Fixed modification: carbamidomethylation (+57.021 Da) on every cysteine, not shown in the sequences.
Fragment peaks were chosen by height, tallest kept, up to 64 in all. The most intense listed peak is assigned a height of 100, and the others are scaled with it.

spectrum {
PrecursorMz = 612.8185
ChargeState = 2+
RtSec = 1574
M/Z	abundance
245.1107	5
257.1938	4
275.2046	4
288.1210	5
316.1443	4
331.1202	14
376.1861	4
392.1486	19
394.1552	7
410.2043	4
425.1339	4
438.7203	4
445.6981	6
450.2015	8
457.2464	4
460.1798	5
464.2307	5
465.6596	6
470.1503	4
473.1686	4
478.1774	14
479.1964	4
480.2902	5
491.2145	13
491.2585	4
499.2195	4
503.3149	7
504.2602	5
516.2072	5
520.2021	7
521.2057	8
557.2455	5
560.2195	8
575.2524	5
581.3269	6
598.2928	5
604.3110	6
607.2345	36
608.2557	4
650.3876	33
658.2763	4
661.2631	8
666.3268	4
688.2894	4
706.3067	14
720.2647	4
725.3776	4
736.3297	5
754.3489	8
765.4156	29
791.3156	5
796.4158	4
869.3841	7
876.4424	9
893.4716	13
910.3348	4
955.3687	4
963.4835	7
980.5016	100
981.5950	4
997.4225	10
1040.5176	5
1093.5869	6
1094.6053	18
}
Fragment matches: {"275.2046": "y2", "503.3149": "y4", "650.3876": "y5", "765.4156": "y6", "893.4716": "y7", "980.5016": "y8", "1093.5869": "y9", "575.2524": "b5", "876.4424": "y7-NH3", "438.7203": "y7-NH3 2+", "963.4835": "y8-NH3", "557.2455": "b5-H2O", "604.3110": "parent-NH3 2+", "376.1861": "FEV internal", "491.2145": "DFEV internal", "520.2021": "QDFE internal"}
Peptide candidates:
1) MISQDFEVKK - very strong
Elemental formula: C54H89N13O17S
Calculated mass: 1223.6220 Da
Share of listed intensity explained: 43%
Cleavages seen: 7 of 9
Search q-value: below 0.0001
Precursor neutral mass: 1223.622 Da

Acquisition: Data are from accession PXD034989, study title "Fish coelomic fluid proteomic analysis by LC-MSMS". For digestion, trypsin was used. Measured on timsTOF Pro.